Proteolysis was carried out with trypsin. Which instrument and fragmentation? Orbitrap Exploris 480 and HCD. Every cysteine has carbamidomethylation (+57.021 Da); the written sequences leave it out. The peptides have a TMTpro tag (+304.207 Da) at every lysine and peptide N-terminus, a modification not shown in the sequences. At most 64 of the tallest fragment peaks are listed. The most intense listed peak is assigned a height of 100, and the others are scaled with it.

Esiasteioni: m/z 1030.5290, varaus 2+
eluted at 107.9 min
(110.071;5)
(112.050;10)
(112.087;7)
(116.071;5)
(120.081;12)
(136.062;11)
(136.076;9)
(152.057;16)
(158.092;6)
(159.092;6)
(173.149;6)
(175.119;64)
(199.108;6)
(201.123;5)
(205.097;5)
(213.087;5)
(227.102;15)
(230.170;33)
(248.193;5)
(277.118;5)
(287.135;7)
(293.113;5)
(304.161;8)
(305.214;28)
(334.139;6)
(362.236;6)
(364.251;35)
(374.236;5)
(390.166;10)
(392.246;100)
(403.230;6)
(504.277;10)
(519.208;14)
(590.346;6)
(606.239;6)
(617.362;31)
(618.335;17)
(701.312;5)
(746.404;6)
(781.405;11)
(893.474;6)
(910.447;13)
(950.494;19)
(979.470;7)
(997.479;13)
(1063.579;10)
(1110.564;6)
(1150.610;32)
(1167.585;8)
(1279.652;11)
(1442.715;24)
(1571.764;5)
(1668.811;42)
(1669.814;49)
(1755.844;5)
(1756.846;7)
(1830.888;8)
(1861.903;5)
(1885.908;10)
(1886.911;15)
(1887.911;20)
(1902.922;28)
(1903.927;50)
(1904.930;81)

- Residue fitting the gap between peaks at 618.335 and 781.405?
  It works out to 163.070, which fits tyrosine (Y) (residue mass 163.063).

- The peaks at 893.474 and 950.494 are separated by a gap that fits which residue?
  Gap: 57.020 | Match: glycine (G) | Residue mass: 57.021

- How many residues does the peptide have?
  The peptide is 15 residues long.

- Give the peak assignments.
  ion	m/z
y1+	175.119
y2+	304.161
y3+	403.230
y4+	504.277
y5+	617.362
y6+	746.404
y7+	893.474
y8+	950.494
y9+	1063.579
y10+	1150.610
y11+	1279.652
y12+	1442.715
y13+	1571.764
y14+	1668.811
b1+	392.246
b3+	618.335
b4+	781.405
b5+	910.447
b6+	997.479
b7+	1110.564
b8+	1167.585
y1-NH3+	158.092
y2-NH3+	287.135
b6-H2O+	979.470
a1+	364.251
a3+	590.346
internal-PE-CO	199.108
internal-SL	201.123
internal-GF	205.097
internal-PE	227.102
internal-FE	277.118
internal-EY	293.113
internal-GFE	334.139
internal-PEY	390.166
internal-PEYE	519.208
internal-PEYES	606.239
imm(R-NH3)	112.087
imm(F)	120.081
imm(Y)	136.076
cleaved tag	305.214
y14+ iso1	1669.814

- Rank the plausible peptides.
  SPEYESLGFELTVER
Confidence: 0.99

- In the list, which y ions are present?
  y1, y2, y3, y4, y5, y6, y7, y8, y9, y10, y11, y12, y13 and y14.